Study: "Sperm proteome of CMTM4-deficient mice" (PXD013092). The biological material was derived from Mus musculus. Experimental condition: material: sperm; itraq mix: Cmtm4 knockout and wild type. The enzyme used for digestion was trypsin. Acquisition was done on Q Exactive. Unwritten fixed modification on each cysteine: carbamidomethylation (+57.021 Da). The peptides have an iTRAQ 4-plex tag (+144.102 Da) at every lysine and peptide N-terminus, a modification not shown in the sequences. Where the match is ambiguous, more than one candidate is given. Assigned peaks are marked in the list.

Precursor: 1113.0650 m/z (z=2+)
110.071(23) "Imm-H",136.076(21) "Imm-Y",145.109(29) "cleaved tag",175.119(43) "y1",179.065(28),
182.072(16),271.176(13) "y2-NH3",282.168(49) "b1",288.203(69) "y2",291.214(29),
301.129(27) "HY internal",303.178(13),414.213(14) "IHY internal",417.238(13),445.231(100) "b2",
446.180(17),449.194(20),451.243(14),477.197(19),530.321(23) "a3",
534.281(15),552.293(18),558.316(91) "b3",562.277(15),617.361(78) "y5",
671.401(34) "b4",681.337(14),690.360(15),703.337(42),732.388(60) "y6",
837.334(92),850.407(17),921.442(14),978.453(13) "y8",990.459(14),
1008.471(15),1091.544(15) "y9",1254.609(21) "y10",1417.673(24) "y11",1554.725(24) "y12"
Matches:
  HYIIHYYLMDDTVEIR, probability 99%
Molecular formula: C100[13C]3H153N24[15N]O28S
Calculated monoisotopic mass: 2224.1109 Da
Precursor mass error: +2.1 ppm
Matched intensity: 64%
Taxon: Mus musculus
Measured neutral mass: 2224.115 Da